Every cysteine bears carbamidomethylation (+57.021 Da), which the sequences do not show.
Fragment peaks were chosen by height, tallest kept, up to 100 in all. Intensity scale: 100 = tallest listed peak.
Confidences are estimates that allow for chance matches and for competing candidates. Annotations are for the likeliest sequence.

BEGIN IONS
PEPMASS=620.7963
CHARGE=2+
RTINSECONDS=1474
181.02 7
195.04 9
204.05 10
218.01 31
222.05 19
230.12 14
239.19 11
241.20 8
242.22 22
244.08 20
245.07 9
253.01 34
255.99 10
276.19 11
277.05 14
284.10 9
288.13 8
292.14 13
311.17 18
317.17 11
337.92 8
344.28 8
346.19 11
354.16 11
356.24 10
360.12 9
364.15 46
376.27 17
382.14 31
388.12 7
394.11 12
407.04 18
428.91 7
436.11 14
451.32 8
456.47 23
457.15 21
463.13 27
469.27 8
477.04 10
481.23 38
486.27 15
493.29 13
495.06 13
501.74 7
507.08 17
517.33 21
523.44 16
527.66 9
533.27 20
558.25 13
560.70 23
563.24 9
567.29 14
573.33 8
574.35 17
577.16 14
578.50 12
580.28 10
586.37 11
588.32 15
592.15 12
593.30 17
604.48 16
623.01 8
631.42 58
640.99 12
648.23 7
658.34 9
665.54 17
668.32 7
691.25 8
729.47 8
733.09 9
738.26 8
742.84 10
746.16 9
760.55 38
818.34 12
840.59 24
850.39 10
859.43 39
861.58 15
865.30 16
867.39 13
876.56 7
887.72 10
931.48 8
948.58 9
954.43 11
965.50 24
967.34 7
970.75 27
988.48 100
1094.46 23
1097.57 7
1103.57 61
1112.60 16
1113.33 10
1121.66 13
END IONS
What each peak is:
y2 +EK	276.19
y5 +AQV	574.35
y5²⁺	288.13
y6 +G	631.42
y7 +E	760.55
y8 +V	859.43
y9 +E	988.48
y10 +D	1103.57
b2 +HD	253.01
b3 +E	382.14
b4 +V	481.23
b7 +EGA	738.26
b9 +QV	965.50
b10 +E	1094.46
b3-H2O	364.15
b4-H2O	463.13
a3	354.16
Top candidate: HDEVEGAQVEK (99%)
Elemental formula: C51H81N15O21
Bond coverage: 9 of 10
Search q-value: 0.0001
Measured neutral mass: 1239.578 Da
Order taken from the database: Q8-V9

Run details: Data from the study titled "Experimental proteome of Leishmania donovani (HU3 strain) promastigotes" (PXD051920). The biological source of the sample is Leishmania donovani. Recorded for this sample: strain: HU3; material: promastigote cells; time: mid-logarithmic growth phase; medium: RPMI with 10% fetal bovine serum and hemin. Enzymatic digestion was performed using trypsin. The data come from LTQ Orbitrap Velos. The fragment scans are low resolution (about ±0.5 m/z).